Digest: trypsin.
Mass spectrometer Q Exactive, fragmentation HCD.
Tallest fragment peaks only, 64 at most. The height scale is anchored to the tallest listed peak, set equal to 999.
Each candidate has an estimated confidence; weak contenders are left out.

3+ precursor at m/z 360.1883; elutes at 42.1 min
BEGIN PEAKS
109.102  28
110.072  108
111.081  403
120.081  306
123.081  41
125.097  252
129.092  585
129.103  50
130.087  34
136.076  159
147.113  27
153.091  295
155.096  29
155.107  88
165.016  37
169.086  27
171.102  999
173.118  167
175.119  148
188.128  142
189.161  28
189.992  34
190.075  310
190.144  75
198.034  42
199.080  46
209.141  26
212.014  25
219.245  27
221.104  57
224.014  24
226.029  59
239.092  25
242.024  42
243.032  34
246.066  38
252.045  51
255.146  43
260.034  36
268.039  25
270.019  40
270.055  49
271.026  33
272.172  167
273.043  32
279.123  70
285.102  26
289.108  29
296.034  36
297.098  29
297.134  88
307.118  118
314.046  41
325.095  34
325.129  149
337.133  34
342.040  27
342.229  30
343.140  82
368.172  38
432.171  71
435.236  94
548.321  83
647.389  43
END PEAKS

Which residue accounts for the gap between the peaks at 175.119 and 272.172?
Peak-to-peak difference 97.053; matches proline (P), residue mass 97.053.

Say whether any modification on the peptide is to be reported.
Yep: oxidation on M2.

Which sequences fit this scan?
FM(ox)HVLYPR
Probability: 99%

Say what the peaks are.
H immonium	110.072
F immonium	120.081
Y immonium	136.076
y1+	175.119
y2-NH3+	255.146
y2+	272.172
b3-CH4SO+	368.172
b3+	432.171
y3+	435.236
y4+	548.321
y5+	647.389

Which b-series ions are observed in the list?
b3.